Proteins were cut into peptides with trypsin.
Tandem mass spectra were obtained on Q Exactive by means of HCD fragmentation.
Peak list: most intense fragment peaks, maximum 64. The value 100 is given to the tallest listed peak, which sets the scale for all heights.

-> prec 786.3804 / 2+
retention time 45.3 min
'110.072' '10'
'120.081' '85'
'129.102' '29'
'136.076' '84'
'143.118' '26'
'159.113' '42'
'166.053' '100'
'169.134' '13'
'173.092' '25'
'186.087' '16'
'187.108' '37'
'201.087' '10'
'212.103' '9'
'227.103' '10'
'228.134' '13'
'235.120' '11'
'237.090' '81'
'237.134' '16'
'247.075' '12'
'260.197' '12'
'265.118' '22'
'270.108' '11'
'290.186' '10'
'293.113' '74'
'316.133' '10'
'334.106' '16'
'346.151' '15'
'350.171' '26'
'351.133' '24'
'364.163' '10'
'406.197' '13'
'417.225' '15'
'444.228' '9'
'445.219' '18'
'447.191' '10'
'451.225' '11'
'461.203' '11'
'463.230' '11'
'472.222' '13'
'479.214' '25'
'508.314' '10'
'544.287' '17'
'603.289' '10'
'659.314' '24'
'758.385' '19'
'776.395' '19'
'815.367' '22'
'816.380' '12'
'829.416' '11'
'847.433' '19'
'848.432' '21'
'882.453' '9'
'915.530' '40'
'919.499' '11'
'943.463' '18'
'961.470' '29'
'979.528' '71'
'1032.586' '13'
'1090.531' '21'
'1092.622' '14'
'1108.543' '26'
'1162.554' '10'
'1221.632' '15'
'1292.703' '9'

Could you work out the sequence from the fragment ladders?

At charge 2+, a precursor m/z of 786.3804 gives a neutral mass of 1570.746 Da.

y series from the C-terminal end, starting value H2O + H+ (19.018):
y1 166.053: +147.035 = M(+15.99)
y2 237.090: +71.037 = A
y3 351.133: +114.043 = N
From the last y ion to the intact peptide (MH+): 1220.62 = a gap (residues unknown)

The b ladder begins at 1.007 (a proton) and is read from the N-terminus:
b2 227.103: +226.096 = perhaps E + P (order unknown)
b3 364.163: +137.060 = H
b4 463.230: +99.067 = V
b 776.395: +313.165 = a gap (residues unknown)
b 847.433: +71.038 = A
b 961.470: +114.037 = N
b 1108.543: +147.073 = F
b 1221.632: +113.089 = L/I
MH+ - H2O - last b ion: 332.11 = a gap (residues unknown)

The steps fix <226.096>HV<313.165>ANFLNAM[Oxidation], where a mass stands for residues that they leave open. Each L may be isoleucine.

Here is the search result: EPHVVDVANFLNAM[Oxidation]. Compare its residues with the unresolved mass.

EP weighs 226.095, for the gap of 226.096.
VDV weighs 313.164, for the gap of 313.165.
Its calculated mass is 1570.745 Da, and the precursor gives 1570.746.

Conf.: firm
Annotation: imm. H at 110.07, imm. F at 120.08, y1+ at 166.05, y2-CH4SO+ at 173.09, int(AN) at 186.09, b2+ at 227.10, int(LN) at 228.13, int(PH) at 235.12, y2+ at 237.09, int(HV) at 237.13, y3-NH3+ at 334.11, b3-H2O+ at 346.15, y3+ at 351.13, b3+ at 364.16, b4-H2O+ at 445.22, y4-NH3+ at 447.19, b4+ at 463.23, b5-H2O+ at 544.29, b6-H2O+ at 659.31, b7-H2O+ at 758.39, b7+ at 776.40, b8-H2O+ at 829.42, b8+ at 847.43, b9-H2O+ at 943.46, b9+ at 961.47, b10-H2O+ at 1090.53, b10+ at 1108.54, b11+ at 1221.63